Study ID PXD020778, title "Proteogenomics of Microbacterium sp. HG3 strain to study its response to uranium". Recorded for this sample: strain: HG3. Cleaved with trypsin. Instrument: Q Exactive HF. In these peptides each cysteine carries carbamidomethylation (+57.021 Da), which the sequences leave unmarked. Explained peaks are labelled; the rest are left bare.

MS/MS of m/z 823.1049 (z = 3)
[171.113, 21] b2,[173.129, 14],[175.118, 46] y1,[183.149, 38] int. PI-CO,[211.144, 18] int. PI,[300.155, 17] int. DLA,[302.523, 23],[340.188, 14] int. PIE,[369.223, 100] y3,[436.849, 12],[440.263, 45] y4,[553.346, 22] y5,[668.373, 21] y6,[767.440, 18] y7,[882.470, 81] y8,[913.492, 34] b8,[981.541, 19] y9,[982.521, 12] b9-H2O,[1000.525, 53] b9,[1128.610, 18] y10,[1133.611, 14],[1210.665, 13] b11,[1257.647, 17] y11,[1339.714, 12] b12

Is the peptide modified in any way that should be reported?
Nope.

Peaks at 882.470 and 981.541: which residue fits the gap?
The gap comes to 99.071. The residue that fits is valine (V), residue mass 99.068.

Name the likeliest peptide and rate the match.
AVVFRDPQSPIEFVDVDLAPPR
Probability correct: 0.99
Not ruled out: nothing close